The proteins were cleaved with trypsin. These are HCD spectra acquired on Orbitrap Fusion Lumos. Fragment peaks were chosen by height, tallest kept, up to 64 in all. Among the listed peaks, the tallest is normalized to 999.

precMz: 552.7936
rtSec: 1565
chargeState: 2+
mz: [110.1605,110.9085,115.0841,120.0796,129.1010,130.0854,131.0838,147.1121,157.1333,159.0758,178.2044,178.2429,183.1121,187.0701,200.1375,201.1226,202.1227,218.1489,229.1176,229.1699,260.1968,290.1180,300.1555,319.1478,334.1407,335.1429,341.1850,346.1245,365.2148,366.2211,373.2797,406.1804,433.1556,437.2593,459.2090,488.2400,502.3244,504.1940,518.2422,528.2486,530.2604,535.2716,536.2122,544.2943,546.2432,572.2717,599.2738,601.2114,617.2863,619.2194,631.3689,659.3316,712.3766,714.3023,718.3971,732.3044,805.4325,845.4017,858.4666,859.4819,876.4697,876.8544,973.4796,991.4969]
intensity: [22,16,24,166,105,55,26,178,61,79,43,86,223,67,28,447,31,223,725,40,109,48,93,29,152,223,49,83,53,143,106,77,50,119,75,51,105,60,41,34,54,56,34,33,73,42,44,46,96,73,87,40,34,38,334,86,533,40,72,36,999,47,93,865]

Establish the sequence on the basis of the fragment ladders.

The neutral mass is 1103.573 Da for the 2+ precursor at m/z 552.7936.

Reading from the C-terminal end, the y series starts at water plus a proton (19.018):
y1 147.1121: +128.0943 = K
y2 260.1968: +113.0847 = L/I
y3 373.2797: +113.0829 = L/I
y4 502.3244: +129.0447 = E
y5 631.3689: +129.0445 = E
y6 718.3971: +87.0282 = S
y7 805.4325: +87.0354 = S
y8 876.4697: +71.0372 = A
y9 991.4969: +115.0272 = D
Gap from the last y ion to MH+: 113.08 = L/I

b series, reading in from the N-terminus, initial value a proton (1.007):
b2 229.1176: +228.1103 = a gap that could be D + L/I, or E + V, or M + P
b3 300.1555: +71.0379 = A
b? 732.3044: +432.1489 = unidentified residues
b? 845.4017: +113.0973 = L/I
Whole peptide (MH+, less water) minus the last b ion: 241.17 = a gap that could be K + L/I

Spectrum assigned to LDASSEELLK (calc. 1103.571 Da). Caveat: nothing in these steps tells L from I.

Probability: 99%
Interpreted peaks: y1+ 147.1121, y2+ 260.1968, y3+ 373.2797, y4+ 502.3244, y5+ 631.3689, y6+ 718.3971, y7+ 805.4325, y8+ 876.4697, y9+ 991.4969, b2+ 229.1176, b3+ 300.1555, b7+ 732.3044, b8+ 845.4017, y1-H2O+ 129.1010, y1-NH3+ 130.0854, y8-H2O+ 858.4666, y9-H2O+ 973.4796, b7-H2O+ 714.3023, a2+ 201.1226, int(AS) 159.0758, int(DA) 187.0701, int(SEE) 346.1245, int(SSEE) 433.1556, int(SEEL) 459.2090